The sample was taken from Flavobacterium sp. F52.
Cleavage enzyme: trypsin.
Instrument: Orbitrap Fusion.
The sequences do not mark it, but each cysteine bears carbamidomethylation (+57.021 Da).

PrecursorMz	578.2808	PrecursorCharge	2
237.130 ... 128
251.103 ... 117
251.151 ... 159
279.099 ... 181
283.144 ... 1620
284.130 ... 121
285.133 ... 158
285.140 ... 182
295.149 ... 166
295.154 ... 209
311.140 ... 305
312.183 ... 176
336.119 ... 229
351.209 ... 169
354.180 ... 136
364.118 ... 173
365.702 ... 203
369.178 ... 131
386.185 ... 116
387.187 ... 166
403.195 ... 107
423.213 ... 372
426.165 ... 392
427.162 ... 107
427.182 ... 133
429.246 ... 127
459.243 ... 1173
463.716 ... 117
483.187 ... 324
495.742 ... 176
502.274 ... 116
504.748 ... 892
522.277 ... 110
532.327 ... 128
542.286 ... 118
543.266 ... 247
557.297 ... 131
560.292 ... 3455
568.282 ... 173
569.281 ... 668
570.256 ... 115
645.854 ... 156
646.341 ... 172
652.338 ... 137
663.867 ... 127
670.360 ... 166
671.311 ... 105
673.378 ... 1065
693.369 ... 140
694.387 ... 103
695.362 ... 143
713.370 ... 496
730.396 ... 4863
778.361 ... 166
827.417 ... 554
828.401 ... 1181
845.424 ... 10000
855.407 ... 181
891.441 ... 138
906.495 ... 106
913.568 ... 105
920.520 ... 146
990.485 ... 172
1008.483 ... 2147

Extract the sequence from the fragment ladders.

Charge 2+ and m/z 578.2808 put the neutral mass of the precursor at 1154.547 Da.

y series read C-terminus first; origin at water plus a proton (19.018):
y ion 459.243: +440.225 = residues left unassigned
y ion 560.292: +101.049 = T
y ion 673.378: +113.086 = L/I
y ion 730.396: +57.018 = G
y ion 845.424: +115.028 = D
y ion 1008.483: +163.059 = Y
Taking the last y ion from MH+ leaves 147.07 = F

b series, reading in from the N-terminus, initial value a proton (1.007):
b2 311.140: +310.133 = possibly F + Y (order not shown)
b3 426.165: +115.025 = D
b4 483.187: +57.022 = G

The steps fix FYDGLT[gap 440.225], where a mass stands for residues that they leave open. Read L as L or I.

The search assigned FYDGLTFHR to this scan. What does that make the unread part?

The gap of 440.225 is FHR, calculated 440.228.
Whole peptide: calculated 1154.551 Da, measured 1154.547.

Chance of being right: 99%
Fragment matches:
* 251.103 = internal YD-CO
* 279.099 = internal YD
* 283.144 = a2
* 285.133 = internal FH
* 295.149 = y2-NH3
* 311.140 = b2
* 336.119 = internal YDG
* 365.702 = y6^2
* 387.187 = internal DGLT
* 423.213 = y7^2
* 426.165 = b3
* 459.243 = y3
* 483.187 = b4
* 495.742 = y8-H2O^2
* 504.748 = y8^2
* 542.286 = y4-H2O
* 543.266 = y4-NH3
* 560.292 = y4
* 569.281 = parent-H2O^2
* 673.378 = y5
* 713.370 = y6-NH3
* 730.396 = y6
* 827.417 = y7-H2O
* 828.401 = y7-NH3
* 845.424 = y7
* 990.485 = y8-H2O
* 1008.483 = y8